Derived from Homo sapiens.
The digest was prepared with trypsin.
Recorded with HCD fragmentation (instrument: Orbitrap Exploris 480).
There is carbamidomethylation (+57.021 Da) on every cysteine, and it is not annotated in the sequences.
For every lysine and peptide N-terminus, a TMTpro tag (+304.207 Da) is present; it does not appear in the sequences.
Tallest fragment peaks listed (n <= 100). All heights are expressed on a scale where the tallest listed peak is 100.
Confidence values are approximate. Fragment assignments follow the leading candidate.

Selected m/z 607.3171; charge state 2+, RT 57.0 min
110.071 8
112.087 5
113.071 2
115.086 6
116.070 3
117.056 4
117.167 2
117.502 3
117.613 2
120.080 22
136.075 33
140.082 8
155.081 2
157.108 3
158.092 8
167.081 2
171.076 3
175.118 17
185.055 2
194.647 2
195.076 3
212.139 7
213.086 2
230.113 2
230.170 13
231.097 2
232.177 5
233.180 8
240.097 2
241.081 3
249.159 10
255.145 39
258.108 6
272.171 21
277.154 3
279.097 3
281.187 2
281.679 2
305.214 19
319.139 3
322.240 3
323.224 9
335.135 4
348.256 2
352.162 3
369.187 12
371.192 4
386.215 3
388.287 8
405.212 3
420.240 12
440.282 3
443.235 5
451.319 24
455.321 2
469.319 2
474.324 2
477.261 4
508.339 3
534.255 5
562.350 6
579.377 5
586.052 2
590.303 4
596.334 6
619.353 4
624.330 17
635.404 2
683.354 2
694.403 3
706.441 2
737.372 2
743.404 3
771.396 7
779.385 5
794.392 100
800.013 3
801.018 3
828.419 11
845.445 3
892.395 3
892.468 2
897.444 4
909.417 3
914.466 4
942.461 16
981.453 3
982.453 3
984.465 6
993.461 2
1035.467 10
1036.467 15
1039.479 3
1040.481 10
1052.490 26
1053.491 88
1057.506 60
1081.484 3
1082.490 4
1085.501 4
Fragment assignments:
  112.09 imm(R-NH3)
  120.08 imm(F)
  157.11 y1-H2O
  158.09 y1-NH3
  175.12 y1
  255.15 y2-NH3
  272.17 y2
  305.21 intact tag
  319.14 internal FGN
  352.16 internal GFF
  369.19 y6^2
  386.22 y3
  420.24 b1
  443.24 y4
  477.26 b2
  590.30 y5
  596.33 a3
  624.33 b3
  737.37 y6
  743.40 a4
  771.40 b4
  794.39 y7
  828.42 b5
  914.47 a6
  942.46 b6
Putative peptide: DGFFGNPR 99%
Chemical formula: C49[13C]7H81N13[15N]2O15 | Monoisotopic mass: 1212.6212 Da | Precursor mass error: -1.3 ppm | Intensity explained: 40% | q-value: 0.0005